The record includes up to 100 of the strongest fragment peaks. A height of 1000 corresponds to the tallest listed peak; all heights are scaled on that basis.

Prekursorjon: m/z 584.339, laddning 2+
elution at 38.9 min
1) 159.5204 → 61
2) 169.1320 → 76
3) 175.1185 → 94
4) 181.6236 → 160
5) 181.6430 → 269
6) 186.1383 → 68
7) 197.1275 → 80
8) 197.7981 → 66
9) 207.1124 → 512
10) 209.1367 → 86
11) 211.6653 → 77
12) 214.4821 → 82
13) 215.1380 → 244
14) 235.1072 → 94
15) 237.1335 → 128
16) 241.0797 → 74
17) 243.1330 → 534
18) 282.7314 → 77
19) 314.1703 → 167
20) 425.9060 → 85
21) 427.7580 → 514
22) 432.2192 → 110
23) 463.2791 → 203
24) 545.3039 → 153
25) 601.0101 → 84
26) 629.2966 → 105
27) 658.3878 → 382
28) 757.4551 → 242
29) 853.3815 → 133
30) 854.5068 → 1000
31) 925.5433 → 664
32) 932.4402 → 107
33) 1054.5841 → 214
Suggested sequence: IEAPVLLQER (prob. 99%)
Modified residues: none; Molecular formula: C52H90N14O16; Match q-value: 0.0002; Protein's organism: Saccharomyces cerevisiae; Measured neutral mass: 1166.663 Da; Order not fixed by the main ion series: Q8-E9
Fragment assignments:
internal PV-CO: 169.13
y1: 175.12
internal PV: 197.13
a2: 215.14
b2: 243.13
b3: 314.17
y7^2: 427.76
y3: 432.22
y8^2: 463.28
y4: 545.30
y5: 658.39
y6: 757.46
y7: 854.51
y8: 925.54
y9: 1054.58

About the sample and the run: The sample was obtained from Saccharomyces cerevisiae. Sample conditions: strain: BY4741; material: isolated vacuoles; genotype: wild type; time: stationary phase. The protease here was trypsin. Instrument used: Orbitrap Eclipse. Fragmentation used: HCD.